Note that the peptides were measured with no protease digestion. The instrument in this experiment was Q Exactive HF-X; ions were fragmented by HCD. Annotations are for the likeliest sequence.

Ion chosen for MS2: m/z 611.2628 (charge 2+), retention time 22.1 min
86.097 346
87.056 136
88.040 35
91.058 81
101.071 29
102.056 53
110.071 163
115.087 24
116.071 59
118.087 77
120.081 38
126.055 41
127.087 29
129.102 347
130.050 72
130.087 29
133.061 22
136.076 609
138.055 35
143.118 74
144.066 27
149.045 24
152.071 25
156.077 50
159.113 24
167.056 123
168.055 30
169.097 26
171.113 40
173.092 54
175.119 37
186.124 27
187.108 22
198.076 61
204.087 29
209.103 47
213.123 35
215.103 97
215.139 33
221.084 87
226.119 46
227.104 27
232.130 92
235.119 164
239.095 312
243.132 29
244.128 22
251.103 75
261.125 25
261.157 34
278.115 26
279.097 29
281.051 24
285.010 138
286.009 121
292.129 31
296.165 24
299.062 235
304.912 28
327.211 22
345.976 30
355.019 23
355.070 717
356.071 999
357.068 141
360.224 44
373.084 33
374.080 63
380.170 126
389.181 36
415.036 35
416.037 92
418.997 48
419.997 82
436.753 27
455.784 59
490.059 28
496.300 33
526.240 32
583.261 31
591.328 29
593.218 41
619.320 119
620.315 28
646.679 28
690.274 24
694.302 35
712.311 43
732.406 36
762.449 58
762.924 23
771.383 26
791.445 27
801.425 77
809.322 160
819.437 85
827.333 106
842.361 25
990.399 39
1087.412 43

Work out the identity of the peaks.
Imm-N 87.056; Imm-D 88.040; Imm-Q 101.071; Imm-E 102.056; Imm-H 110.071; y1 118.087; Imm-Y 136.076; y2-17 215.103; y2 232.130; b2 235.119; b5^2 292.129; b3-18 380.170; internal-PYQ 389.181; b4 526.240; b5 583.261; internal-PYQGED 690.274; b6-18 694.302; b6 712.311; b7-18 809.322; b7 827.333; b8 990.399; b9-17 1087.412

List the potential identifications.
{"HPYQGEDYNV": "very high, 99%"}
Further peaks fit a co-eluting peptide: AVRYELSVGLNKGHKTSKIKNV (4+, m/z 611.11): b2 171.113; y3 360.224; b5 619.320; b6 732.406; b7 819.437